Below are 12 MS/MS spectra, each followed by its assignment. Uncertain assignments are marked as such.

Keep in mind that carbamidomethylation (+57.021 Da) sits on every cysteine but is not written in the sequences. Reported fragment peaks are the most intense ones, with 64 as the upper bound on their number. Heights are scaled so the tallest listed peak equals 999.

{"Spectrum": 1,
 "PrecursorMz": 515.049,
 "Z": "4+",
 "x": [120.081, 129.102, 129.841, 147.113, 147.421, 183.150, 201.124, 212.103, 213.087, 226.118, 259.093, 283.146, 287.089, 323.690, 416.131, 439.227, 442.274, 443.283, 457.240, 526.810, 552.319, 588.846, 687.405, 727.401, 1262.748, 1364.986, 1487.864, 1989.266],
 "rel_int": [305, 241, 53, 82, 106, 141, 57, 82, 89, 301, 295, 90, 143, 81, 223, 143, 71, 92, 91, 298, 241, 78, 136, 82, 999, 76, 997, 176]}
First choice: QTVAGLPQPIHEGIDILKK
Confidence: very likely, 90%
Lower-ranked matches: n/a
Chemical formula: C93H157N25O27
Share of listed intensity explained: 63%
Order taken from the database: Q1-G5, P7-Q8, P9-I10, H11-K18
Fragment ions:
1262.748  y11
1487.864  y13
226.118  PQ internal
526.810  y9²⁺
552.319  b6-H2O
129.102  y1-H2O
439.227  b5-H2O
457.240  b5
213.087  b2-NH3
147.113  y1
212.103  b2-H2O
201.124  TV internal

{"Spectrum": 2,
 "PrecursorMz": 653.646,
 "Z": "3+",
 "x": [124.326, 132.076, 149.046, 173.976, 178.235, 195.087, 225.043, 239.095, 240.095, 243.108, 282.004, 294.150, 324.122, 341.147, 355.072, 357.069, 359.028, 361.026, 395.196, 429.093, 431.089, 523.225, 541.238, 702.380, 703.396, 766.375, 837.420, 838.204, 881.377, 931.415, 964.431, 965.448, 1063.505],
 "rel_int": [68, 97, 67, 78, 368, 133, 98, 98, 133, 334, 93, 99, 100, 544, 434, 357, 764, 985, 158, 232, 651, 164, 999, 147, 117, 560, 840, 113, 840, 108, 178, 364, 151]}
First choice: GHSSTAPQDLQAGQSVTM[Oxidation]K
Confidence: very likely, 90%
Lower-ranked matches: n/a
Chemical formula: C79H131N25O31S
Share of listed intensity explained: 43%
Order taken from the database: G1-H2, S3-A6, P7-D9, L10-Q11, G13-V16, M18-K19
Fragment ions:
541.238  b6
837.420  y8
881.377  b9
766.375  y7
341.147  PQD internal
523.225  b6-H2O
395.196  y3
702.380  y7-CH4SO
195.087  b2
294.150  y2

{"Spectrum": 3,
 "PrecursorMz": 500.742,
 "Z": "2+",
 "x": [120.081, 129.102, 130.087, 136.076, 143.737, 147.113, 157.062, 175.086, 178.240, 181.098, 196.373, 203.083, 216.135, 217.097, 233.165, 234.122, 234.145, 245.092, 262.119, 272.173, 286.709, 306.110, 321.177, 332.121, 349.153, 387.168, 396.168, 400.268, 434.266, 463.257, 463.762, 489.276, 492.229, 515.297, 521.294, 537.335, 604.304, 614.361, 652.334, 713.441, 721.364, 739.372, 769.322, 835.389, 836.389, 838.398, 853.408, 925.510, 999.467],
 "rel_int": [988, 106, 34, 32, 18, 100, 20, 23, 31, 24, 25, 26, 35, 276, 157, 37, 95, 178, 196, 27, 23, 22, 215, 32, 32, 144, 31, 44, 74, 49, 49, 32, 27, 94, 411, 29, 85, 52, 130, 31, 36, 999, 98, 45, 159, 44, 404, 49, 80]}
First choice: FNSMSLSSK
Confidence: near certain, 99%
Lower-ranked matches: n/a
Chemical formula: C42H69N11O15S
Share of listed intensity explained: 72%
Order taken from the database: none
Fragment ions:
739.372  y7
120.081  immonium F
521.294  y5
853.408  y8
321.177  y3
262.119  b2
245.092  b2-NH3
836.389  y8-NH3
652.334  y6
129.102  y1-H2O
147.113  y1
234.145  y2
434.266  y4
234.122  a2
216.135  y2-H2O
130.087  y1-NH3
349.153  b3
332.121  b3-NH3
492.229  parent-NH3²⁺
306.110  SMS internal

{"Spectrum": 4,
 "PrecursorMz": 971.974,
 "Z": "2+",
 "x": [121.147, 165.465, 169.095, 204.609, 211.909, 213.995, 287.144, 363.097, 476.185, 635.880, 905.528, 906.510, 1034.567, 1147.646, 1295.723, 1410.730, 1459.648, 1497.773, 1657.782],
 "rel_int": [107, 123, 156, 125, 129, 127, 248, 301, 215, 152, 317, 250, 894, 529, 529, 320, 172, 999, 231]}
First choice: [Acetyl]-MICSDFLEFQDVLRK
Confidence: very likely, 90%
Lower-ranked matches: n/a
Chemical formula: C86H135N21O26S2
Share of listed intensity explained: 39%
Order taken from the database: M1-I2, C3-F6, F9-K15
Fragment ions:
1034.567  y8
1147.646  y9
905.528  y7
363.097  CSD internal
287.144  b2

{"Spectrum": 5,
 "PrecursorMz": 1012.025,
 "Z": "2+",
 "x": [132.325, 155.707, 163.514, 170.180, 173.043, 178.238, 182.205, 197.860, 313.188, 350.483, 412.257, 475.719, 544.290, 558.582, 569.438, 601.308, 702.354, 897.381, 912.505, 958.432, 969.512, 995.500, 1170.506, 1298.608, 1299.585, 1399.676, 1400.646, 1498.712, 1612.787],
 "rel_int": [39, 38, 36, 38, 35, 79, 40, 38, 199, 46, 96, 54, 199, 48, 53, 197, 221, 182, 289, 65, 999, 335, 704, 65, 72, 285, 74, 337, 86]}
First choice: IAQVLVTKPDFYNEETR
Confidence: very likely, 90%
Lower-ranked matches: n/a
Chemical formula: C91H143N23O29
Share of listed intensity explained: 30%
Order taken from the database: I1-Q3, V6-T7, P9-D10, F11-R17
Fragment ions:
1170.506  y9
1498.712  y12
313.188  b3
412.257  b4
958.432  y7
1298.608  y10

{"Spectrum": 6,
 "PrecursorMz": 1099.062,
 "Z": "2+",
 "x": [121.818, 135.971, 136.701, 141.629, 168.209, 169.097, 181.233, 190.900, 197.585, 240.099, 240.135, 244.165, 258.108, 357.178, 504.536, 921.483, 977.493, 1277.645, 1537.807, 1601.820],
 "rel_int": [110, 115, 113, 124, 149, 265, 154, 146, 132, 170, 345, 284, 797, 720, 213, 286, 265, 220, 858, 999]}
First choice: QEVPAAPVQSNVVSDIM[Oxidation]ATPK
Confidence: very likely, 90%
Lower-ranked matches: n/a
Chemical formula: C94H157N25O33S
Share of listed intensity explained: 63%
Order taken from the database: Q1-E2, P4-A6, P7-Q9, S10-V12, V13-T19, P20-K21
Fragment ions:
1601.820  y15
258.108  b2
357.178  b3
240.135  PAA internal
244.165  y2
977.493  y9
169.097  PA internal
1277.645  y12
240.099  b2-H2O

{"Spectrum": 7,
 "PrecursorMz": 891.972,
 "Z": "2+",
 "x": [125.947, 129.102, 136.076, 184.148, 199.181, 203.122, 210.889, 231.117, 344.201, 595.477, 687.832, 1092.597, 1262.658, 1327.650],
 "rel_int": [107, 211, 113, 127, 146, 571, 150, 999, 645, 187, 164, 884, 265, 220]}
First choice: VMLISM[Oxidation]PTLETLYQK
Confidence: toss-up, 60%
Lower-ranked matches: n/a
Fragment ions:
231.117  b2
1092.597  y9
344.201  b3
203.122  a2
1262.658  y11-CH4SO
129.102  y1-H2O
136.076  immonium Y

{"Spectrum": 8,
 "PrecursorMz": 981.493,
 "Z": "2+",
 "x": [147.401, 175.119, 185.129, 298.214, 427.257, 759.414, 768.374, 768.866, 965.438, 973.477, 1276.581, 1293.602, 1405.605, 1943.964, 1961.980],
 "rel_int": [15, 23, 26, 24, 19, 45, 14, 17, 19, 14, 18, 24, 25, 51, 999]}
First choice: ALLELESSASSDEAVRER
Confidence: very likely, 90%
Lower-ranked matches: n/a
Chemical formula: C80H136N24O33
Share of listed intensity explained: 89%
Order taken from the database: A1-L2, L5-E6, S7-D12, E13-E17
Fragment ions:
1961.980  parent
759.414  y6
185.129  b2
1293.602  y12
298.214  b3
175.119  y1
427.257  b4
1276.581  y12-NH3
768.374  y14²⁺

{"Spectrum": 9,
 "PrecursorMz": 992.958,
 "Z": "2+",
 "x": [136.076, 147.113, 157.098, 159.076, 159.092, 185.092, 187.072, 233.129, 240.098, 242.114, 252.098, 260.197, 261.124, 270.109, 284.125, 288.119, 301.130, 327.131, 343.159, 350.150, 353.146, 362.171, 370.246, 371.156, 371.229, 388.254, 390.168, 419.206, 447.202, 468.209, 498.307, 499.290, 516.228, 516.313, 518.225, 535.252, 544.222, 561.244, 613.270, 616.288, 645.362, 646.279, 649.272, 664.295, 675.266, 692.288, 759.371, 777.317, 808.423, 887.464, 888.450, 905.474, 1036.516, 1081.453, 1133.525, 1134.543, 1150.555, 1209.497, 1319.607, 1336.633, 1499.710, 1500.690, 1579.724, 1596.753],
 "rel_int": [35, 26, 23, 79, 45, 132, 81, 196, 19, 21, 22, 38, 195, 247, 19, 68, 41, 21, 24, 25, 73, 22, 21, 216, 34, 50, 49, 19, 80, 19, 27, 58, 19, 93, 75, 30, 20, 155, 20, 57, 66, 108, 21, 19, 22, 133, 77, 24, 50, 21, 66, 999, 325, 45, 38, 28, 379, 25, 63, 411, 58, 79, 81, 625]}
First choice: DATTPYWNMPYEQQLK
Confidence: near certain, 99%
Lower-ranked matches: n/a
Chemical formula: C90H129N21O28S
Share of listed intensity explained: 86%
Order taken from the database: D1-A2
Fragment ions:
905.474  y7
1596.753  y12
1336.633  y10
1150.555  y9
1036.516  y8
270.109  b3-H2O
371.156  b4-H2O
233.129  PY-CO internal
261.124  PY internal
561.244  PYWN internal
692.288  PYWNM internal
516.313  y4
187.072  b2
1579.724  y12-NH3
447.202  PYW internal
159.076  a2
759.371  PYEQQL internal
518.225  PYEQ internal
288.119  b3
888.450  y7-NH3
645.362  y5
1319.607  y10-NH3
499.290  y4-NH3
1499.710  y11
808.423  y6
388.254  y3
390.168  PYE internal
159.092  immonium W
301.130  WN internal
260.197  y2
1133.525  y9-NH3
136.076  immonium Y
371.229  y3-NH3
498.307  y4-H2O
147.113  y1
350.150  YW internal
362.171  TPY internal
887.464  y7-H2O
370.246  y3-H2O
468.209  b5-H2O

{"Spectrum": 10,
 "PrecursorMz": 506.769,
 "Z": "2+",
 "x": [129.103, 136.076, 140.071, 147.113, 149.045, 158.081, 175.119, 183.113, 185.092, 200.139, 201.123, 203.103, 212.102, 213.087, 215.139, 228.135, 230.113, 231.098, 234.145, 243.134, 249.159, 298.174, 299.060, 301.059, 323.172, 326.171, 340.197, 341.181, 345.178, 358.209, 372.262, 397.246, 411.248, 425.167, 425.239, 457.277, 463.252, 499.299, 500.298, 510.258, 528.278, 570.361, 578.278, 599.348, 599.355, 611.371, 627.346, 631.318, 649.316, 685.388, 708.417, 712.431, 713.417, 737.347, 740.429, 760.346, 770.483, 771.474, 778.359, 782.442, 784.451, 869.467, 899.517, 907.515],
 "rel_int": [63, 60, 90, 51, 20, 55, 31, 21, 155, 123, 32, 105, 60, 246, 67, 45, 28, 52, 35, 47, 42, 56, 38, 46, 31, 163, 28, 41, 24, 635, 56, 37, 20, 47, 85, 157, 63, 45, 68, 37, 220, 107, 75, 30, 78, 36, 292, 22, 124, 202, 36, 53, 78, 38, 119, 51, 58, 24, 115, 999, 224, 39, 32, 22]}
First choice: ETPDIVPNK
Confidence: near certain, 99%
Lower-ranked matches: n/a
Chemical formula: C44H73N11O16
Share of listed intensity explained: 49%
Order taken from the database: E1-T2, P7-N8
Fragment ions:
782.442  y7
358.209  y3
213.087  b2-H2O
685.388  y6
326.171  PDI internal
457.277  y4
570.361  y5
203.103  a2
425.239  PDIV internal
129.103  y1-H2O
212.102  PN internal
231.098  b2
147.113  y1
425.167  b4-H2O
341.181  y3-NH3
340.197  y3-H2O

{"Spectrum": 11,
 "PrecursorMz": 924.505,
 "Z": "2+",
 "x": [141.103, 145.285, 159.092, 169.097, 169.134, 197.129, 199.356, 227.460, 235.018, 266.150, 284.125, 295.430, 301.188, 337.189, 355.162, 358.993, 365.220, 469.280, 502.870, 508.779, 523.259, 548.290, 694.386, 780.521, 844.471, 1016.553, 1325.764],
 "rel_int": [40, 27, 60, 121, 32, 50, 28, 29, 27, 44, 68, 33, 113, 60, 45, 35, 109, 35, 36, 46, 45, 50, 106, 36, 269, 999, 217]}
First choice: GEPAPAPVLPPQPQPAPGK
Confidence: very likely, 90%
Lower-ranked matches: n/a
Chemical formula: C85H134N22O24
Share of listed intensity explained: 77%
Order taken from the database: G1-P3, P5-A6, P7-L9, P10-Q12, P13-Q14, P15-A16, P17-K19
Fragment ions:
1016.553  y10
1325.764  y13
169.097  PA internal
301.188  y3
365.220  PAPV internal
694.386  y7
284.125  b3
337.189  PAPA internal
197.129  PV internal
508.779  y10²⁺
523.259  b6
355.162  b4
266.150  PAP internal
141.103  PA-CO internal
469.280  y5
169.134  PV-CO internal

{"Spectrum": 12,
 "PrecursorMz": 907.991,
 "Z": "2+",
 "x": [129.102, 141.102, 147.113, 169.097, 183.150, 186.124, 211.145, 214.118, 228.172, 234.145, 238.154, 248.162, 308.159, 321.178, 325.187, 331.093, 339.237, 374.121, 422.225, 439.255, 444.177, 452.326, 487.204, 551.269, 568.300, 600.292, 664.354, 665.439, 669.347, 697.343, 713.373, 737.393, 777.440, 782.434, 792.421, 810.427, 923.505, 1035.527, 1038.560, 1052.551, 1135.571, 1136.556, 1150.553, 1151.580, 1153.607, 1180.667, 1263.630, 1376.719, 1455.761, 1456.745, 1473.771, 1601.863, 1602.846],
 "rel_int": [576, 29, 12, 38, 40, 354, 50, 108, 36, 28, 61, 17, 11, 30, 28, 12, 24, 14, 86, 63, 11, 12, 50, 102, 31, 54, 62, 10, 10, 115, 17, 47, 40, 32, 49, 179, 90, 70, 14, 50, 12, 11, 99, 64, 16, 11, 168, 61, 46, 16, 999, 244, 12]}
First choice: NVKPIIDEELIETSSK
Confidence: near certain, 99%
Lower-ranked matches: n/a
Chemical formula: C79H135N19O29
Share of listed intensity explained: 82%
Order taken from the database: N1-V2
Fragment ions:
1473.771  y13
129.102  y1-H2O
186.124  a2
1601.863  y14
1263.630  y11
697.343  PIIDEE internal
214.118  b2
551.269  y5
1150.553  y10
422.225  y4
1035.527  y9
439.255  PIID internal
664.354  y6
1376.719  y12
211.145  PI internal
487.204  IDEE internal
737.393  y13²⁺
1455.761  y13-H2O
183.150  PI-CO internal
777.440  y7
228.172  VK internal
568.300  PIIDE internal
321.178  y3
325.187  b3-NH3
234.145  y2
1456.745  y13-NH3
1038.560  b9
374.121  DEE internal
147.113  y1
452.326  KPII internal
665.439  b6

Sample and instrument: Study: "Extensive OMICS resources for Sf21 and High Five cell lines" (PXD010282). The study covers Spodoptera frugiperda and Trichoplusia ni. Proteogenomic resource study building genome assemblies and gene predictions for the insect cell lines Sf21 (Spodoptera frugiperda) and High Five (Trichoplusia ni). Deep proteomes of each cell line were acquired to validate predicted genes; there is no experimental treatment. The enzyme used for digestion was trypsin. Charge deconvolution was applied to those fragments whose charge was readable.